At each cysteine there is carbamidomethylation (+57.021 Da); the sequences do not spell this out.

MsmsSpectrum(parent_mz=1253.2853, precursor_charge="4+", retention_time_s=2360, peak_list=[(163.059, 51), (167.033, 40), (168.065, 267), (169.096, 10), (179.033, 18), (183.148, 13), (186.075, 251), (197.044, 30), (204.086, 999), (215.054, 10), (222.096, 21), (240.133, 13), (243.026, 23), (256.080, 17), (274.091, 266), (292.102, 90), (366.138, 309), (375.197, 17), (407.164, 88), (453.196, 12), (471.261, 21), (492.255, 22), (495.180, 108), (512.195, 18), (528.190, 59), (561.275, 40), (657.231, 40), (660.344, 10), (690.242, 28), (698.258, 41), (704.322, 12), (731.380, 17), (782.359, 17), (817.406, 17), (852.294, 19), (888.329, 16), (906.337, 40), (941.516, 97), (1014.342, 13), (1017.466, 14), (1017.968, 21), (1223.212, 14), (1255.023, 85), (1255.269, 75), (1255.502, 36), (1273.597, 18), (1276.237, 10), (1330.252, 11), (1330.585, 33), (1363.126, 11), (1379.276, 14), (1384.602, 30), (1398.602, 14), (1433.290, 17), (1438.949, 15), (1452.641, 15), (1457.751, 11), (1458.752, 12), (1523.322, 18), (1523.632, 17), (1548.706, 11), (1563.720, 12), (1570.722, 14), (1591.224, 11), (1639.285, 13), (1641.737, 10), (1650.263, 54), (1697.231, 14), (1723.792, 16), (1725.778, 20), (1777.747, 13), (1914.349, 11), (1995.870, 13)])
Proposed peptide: M[+15.9949]HYDQSQPPYYNVTAMNVPIAVWNGGK plus an N-glycan near 1914 Da; its composition is open
Conf.: 90%
Measured neutral mass: 5009.112 Da
Peak identities: [(204.086, "oxonium HexNAc"), (366.138, "oxonium HexHexNAc"), (168.065, "oxonium HexNAc-2H2O"), (274.091, "oxonium NeuAc-H2O"), (186.075, "oxonium HexNAc-H2O"), (941.516, "y(9)"), (292.102, "oxonium NeuAc"), (528.190, "oxonium Hex2HexNAc"), (1650.263, "Y1²⁺"), (657.231, "oxonium HexHexNAcNeuAc"), (906.337, "b(7)"), (561.275, "y(5)"), (1330.585, "Y5³⁺ isotope"), (471.261, "y(9)²⁺"), (731.380, "y(7)"), (375.197, "y(4)"), (888.329, "b(7)-H2O"), (1458.752, "y(14) isotope"), (1548.706, "Y0²⁺"), (1330.252, "Y5³⁺"), (1457.751, "y(14)"), (1276.237, "Y4³⁺"), (660.344, "y(6)")]

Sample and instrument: Proteins were subjected to digestion with trypsin. The fragments were produced by HCD.